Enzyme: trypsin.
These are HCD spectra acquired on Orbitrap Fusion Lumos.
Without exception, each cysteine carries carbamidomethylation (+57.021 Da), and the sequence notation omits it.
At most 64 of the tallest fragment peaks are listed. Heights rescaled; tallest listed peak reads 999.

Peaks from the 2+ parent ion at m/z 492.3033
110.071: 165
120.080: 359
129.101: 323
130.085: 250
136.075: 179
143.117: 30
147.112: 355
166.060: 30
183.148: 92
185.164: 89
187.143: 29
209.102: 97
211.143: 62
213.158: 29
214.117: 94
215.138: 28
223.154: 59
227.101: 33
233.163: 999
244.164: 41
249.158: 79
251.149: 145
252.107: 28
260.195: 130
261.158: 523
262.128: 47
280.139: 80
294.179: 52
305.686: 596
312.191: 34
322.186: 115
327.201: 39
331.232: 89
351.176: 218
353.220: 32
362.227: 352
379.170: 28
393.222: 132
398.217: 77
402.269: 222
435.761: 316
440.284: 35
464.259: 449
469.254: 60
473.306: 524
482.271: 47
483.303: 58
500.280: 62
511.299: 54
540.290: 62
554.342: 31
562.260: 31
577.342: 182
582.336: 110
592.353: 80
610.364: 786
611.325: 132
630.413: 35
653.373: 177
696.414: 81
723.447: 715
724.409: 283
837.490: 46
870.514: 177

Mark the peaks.
Imm-H (110.071), Imm-F (120.080), y1-H2O (129.101), y1-NH3 (130.085), y1 (147.112), int(HA) (209.102), int(AAA) (214.117), int(LH-CO) (223.154), a2 (233.163), int(LH) (251.149), y2 (260.195), b2 (261.158), int(HAA) (280.139), y6 2+ (305.686), int(LHA) (322.186), int(AAAL) (327.201), y3 (331.232), int(HAAA) (351.176), y7 2+ (362.227), int(LHAA) (393.222), int(FLH) (398.217), y4 (402.269), y8 2+ (435.761), int(FLHA) (469.254), y5 (473.306), a4 (483.303), b4 (511.299), a5 (554.342), b5 (582.336), y6 (610.364), b6 (653.373), a7 (696.414), y7 (723.447), b7 (724.409), b8 (837.490), y8 (870.514)

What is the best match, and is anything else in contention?
LFLHAAALK
Assignment confidence: near certain
Other contenders: none

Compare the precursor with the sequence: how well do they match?
The computed m/z is 492.3055; the error is therefore -4.4 ppm.

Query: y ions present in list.
y1, y2, y3, y4, y5, y6, y7 and y8.

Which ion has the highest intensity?
m/z 233.163 = a2; the first 2 residues (LF), charge 1+, minus CO.

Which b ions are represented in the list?
b2, b4, b5, b6, b7 and b8.